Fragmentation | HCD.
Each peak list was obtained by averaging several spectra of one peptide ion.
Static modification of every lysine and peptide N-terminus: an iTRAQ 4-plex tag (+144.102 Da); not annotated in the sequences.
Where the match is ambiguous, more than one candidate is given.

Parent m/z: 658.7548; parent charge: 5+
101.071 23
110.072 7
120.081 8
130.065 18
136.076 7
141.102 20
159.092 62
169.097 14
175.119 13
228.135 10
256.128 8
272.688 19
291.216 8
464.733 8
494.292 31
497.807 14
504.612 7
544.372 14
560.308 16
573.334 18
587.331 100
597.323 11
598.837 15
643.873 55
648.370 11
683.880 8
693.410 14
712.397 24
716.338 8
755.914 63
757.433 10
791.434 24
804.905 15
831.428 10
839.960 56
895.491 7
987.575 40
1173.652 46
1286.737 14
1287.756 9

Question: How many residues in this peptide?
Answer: It contains 27 residues.

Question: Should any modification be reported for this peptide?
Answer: Yes, it has phosphorylation on S24.

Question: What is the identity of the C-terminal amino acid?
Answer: Arginine, R.

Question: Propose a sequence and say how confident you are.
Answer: LIRPEYAWIVQPASGAVSDRPGAS(ph)PKR
Certainty: near certain

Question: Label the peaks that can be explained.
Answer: 587.331: b8++, 755.914: y14-H3PO4++, 159.092: imm W, 839.960: y16-H3PO4++, 643.873: b9++, 1173.652: b8, 987.575: b7, 494.292: b7++, 712.397: y13-H3PO4++, 791.434: y15-H3PO4++, 101.071: imm Q, 141.102: int PA-CO, 272.688: y3++, 598.837: y10-H3PO4++, 804.905: y14++, 544.372: y3, 497.807: y8-H3PO4++, 1286.737: b9, 169.097: int PA, 693.410: b10++, 175.119: y1, 648.370: y11-H3PO4++, 757.433: b11++, 228.135: int VQ, 1287.756: b9 iso1, 256.128: int PAS, 683.880: y12-H3PO4++, 136.076: imm Y

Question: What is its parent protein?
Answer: Nuclear pore complex protein Nup160 (Nup160, Q9Z0W3), residues 1100 to 1126.

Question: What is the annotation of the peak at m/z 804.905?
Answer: The ion y14++ gives the peak at m/z 804.905; it corresponds to the last 14 residues (SGAVSDRPGASPKR), charge 2+.